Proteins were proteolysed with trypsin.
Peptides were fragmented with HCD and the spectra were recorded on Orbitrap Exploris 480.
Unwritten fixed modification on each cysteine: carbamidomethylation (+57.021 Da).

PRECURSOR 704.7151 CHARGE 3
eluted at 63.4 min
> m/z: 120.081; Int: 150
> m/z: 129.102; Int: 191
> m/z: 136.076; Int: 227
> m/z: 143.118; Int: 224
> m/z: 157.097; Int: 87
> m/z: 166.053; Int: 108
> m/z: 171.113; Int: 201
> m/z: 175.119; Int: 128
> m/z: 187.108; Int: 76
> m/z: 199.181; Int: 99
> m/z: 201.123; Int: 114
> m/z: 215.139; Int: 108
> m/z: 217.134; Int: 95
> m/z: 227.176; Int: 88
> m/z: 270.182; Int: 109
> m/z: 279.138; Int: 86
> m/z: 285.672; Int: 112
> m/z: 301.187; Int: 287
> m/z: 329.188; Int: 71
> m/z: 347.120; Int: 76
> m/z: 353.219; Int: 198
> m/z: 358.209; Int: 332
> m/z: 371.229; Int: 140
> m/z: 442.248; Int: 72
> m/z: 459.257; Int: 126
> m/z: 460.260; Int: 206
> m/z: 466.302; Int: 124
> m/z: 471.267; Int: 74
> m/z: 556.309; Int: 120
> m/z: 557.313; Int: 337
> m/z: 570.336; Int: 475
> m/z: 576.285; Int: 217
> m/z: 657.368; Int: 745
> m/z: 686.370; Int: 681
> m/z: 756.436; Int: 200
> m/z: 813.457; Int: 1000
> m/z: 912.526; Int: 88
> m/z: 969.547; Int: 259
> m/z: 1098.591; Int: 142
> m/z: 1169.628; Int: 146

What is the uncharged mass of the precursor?
The value is 2111.123 Da, the product of (m/z − 1.00728) and 3.

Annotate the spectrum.
175.119 -> y1 | 570.336 -> y5 | 285.672 -> y5++ | 657.368 -> y6 | 329.188 -> y6++ | 756.436 -> y7 | 813.457 -> y8 | 912.526 -> y9 | 969.547 -> y10 | 1098.591 -> y11 | 1169.628 -> y12 | 171.113 -> b2 | 270.182 -> b3 | 371.229 -> b4 | 353.219 -> b4-H2O | 466.302 -> b5-H2O | 143.118 -> a2 | 129.102 -> int GV-CO | 157.097 -> int GV | 187.108 -> int VS | 201.123 -> int VT | 215.139 -> int TI | 347.120 -> int SSGD

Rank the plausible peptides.
GIVTISSGDIAEGVGVSPAQVR
Estimated probability: 99%

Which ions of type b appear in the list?
b2, b3 and b4.